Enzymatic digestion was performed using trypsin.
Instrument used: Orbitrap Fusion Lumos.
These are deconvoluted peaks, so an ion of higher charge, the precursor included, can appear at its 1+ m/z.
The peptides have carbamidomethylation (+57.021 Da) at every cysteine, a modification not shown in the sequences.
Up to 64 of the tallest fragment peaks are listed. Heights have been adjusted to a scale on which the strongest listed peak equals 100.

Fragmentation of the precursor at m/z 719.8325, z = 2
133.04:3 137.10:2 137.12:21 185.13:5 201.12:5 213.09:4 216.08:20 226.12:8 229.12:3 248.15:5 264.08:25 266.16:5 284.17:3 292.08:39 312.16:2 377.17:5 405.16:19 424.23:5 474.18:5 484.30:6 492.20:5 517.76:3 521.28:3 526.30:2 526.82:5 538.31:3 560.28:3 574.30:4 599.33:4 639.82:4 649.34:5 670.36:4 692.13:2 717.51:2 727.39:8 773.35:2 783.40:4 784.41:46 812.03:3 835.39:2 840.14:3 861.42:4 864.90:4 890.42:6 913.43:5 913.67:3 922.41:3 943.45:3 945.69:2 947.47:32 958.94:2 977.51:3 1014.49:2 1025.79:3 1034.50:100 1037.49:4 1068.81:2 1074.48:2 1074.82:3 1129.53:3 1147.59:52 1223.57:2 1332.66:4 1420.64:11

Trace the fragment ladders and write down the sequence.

Precursor: m/z 719.8325; charge: 2+; neutral mass: 1437.650 Da.

y series, C-terminal end first, starting from the mass of water plus a proton (19.018):
y1 185.13: +166.11 = R(+10.01)
y3 484.30: +299.17 = a gap that may be L/I + W (this step gives no order)
y4 599.33: +115.03 = D
y5 670.36: +71.03 = A
y6 727.39: +57.03 = G
y7 784.41: +57.02 = G
y8 947.47: +163.06 = Y
y9 1034.50: +87.03 = S
y10 1147.59: +113.09 = L/I
Mass difference, last y ion to MH+: 291.07 = a gap that may be C(+57.02) + M (this step gives no order)

b series, reading in from the N-terminus, initial value a proton (1.007):
b2 292.08: +291.07 = a gap that may be C(+57.02) + M (this step gives no order)
b3 405.16: +113.08 = L/I
b4 492.20: +87.04 = S

Together the steps give <gap 291.07>LSYGGAD<gap 299.17>R[Label:13C(6)15N(4)], with each open stretch written as its mass. L = Leu or Ile.

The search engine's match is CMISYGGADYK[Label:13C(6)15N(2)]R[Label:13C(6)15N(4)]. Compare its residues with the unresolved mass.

- C[Carbamidomethyl]M: calculated 291.071, observed 291.07
- YK[Label:13C(6)15N(2)]: calculated 299.172, observed 299.17
Calculated mass 1437.650 Da; observed 1437.650 Da.

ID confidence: 0.99
Marked peaks:
mz,ion
1034.50,y9
1147.59,y10
784.41,y7
292.08,b2
947.47,y8
264.08,a2
405.16,b3
727.39,y6
484.30,y3
185.13,y1
201.12,internal IS
492.20,b4
474.18,b4-18
377.17,a3
574.30,y10^2
639.82,y11^2
599.33,y4
670.36,y5
517.76,y9^2
133.04,a1